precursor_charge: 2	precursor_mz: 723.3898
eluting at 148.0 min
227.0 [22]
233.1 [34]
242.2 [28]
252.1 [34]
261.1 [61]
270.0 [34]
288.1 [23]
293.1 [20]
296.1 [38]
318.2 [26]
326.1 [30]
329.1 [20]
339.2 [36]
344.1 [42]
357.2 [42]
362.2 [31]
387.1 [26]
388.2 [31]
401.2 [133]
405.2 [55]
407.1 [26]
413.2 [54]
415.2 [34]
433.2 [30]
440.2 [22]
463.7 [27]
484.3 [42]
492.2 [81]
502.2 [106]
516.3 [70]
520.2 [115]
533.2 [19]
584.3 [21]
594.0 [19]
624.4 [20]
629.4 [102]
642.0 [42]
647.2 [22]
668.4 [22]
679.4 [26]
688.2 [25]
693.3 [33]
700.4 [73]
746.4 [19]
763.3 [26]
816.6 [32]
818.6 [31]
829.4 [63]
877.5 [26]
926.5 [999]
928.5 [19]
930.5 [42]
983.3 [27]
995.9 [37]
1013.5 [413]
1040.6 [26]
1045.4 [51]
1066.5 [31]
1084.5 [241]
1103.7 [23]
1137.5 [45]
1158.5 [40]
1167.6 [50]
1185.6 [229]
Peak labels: 288.1: y2 +LR; 401.2: y3 +L; 516.3: y4 +D; 629.4: y5 +L; 700.4: y6 +A; 829.4: y7 +E; 926.5: y8 +P; 463.7: y8 2+; 1013.5: y9 +S; 1084.5: y10 +A; 1185.6: y11 +T; 261.1: b2 +YP; 362.2: b3 +T; 433.2: b4 +A; 520.2: b5 +S; 746.4: b7 +PE; 930.5: b9 +AL; 1045.4: b10 +D; 1158.5: b11 +L; 1066.5: y10-H2O; 1167.6: y11-H2O; 344.1: b3-H2O; 502.2: b5-H2O; 233.1: a2; 405.2: a4; 492.2: a5
Shortlist: {"YPTASPEALDLLR": "99%"}
Modified residues: none; Chemical formula: C65H104N16O21; Monoisotopic mass: 1444.7562 Da; Source protein: Mitogen_activated_protein_kinase_putative/GeneDB: LmjF.33.1380 (CGC20_10730, A0A504Y273); Position in protein: 276-288; Organism: Leishmania donovani; Observed mass: 1444.765 Da; Order not fixed by the main ion series: Y1-P2, L12-R13

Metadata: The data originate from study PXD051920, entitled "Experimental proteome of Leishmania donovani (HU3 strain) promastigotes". This sample is of Leishmania donovani origin. Deep proteome profiling of Leishmania donovani HU3 promastigotes used for proteogenomic re-annotation of the genome, including new protein-coding genes, N-terminal extensions and post-translational modifications. A single cultured sample was digested by different procedures (S-Trap or in-gel, trypsin or chymotrypsin) and analysed by LC-MS/MS; there are no experimental groups. Experimental condition: strain: HU3; material: promastigote cells; time: mid-logarithmic growth phase; medium: RPMI with 10% fetal bovine serum and hemin. Proteins were digested with trypsin. Spectra from LTQ Orbitrap Velos. Expect fragment mass errors of up to 0.5 m/z.